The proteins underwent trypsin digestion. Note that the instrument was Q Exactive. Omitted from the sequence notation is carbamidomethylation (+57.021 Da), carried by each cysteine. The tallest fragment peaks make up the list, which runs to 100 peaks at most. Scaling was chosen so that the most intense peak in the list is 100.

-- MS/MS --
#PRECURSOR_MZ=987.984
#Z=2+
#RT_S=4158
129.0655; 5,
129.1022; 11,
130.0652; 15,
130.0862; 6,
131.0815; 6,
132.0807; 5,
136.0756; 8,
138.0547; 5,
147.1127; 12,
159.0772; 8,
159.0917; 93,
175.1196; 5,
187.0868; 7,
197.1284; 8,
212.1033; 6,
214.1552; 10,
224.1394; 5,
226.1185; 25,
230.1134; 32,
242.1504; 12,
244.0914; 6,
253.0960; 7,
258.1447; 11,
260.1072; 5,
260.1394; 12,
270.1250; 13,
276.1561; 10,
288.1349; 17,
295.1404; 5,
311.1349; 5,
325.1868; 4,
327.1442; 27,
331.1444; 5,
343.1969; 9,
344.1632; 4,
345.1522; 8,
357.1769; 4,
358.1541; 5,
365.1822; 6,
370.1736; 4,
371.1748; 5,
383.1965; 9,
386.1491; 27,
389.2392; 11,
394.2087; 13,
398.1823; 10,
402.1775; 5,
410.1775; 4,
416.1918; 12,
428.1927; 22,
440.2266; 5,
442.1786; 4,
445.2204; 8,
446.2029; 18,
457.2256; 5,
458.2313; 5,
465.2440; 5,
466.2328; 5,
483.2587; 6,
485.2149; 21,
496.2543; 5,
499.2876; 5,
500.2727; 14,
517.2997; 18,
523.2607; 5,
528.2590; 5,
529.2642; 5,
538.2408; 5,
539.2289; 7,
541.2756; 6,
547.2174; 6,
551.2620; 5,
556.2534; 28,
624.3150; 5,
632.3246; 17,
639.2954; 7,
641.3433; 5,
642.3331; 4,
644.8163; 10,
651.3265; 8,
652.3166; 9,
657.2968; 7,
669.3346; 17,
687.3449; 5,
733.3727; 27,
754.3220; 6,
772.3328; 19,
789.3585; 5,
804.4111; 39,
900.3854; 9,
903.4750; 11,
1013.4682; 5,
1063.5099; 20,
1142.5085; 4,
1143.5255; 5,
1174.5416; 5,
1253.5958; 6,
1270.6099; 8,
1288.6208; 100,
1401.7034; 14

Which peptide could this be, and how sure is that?
1. GTWTQLPQCVATDQLEK 0.99

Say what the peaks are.
1288.6208,y11
159.0917,imm W
804.4111,y7
230.1134,internal-TQ
556.2534,b5-H2O
733.3727,y6
386.1491,internal-PQC
327.1442,b3-H2O
226.1185,internal-PQ
428.1927,b4-H2O
485.2149,internal-PQCV
1063.5099,y9
517.2997,y4
446.2029,b4
288.1349,internal-TW
632.3246,y5
669.3346,b6-H2O
500.2727,y4-NH3
1401.7034,y12
270.1250,internal-TW-H2O
242.1504,internal-QL
147.1127,y1
260.1394,internal-TW-CO
416.1918,internal-WTQ
903.4750,y8
129.1022,y1-H2O
389.2392,y3
258.1447,y2-H2O
214.1552,internal-QL-CO
644.8163,y11^2
398.1823,internal-WTQ-H2O
276.1561,y2
343.1969,internal-TQL
159.0772,b2
345.1522,b3
1270.6099,y11-H2O
244.0914,internal-DQ
131.0815,a2
212.1033,internal-TQ-H2O
130.0862,y1-NH3
499.2876,y4-H2O
331.1444,internal-CVA
260.1072,internal-CV
687.3449,b6
1174.5416,y10-NH3
357.1769,internal-DQL
325.1868,internal-TQL-H2O

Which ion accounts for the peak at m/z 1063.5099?
The identity of the m/z 1063.5099 peak is y9: the last 9 residues (CVATDQLEK), charge 1+.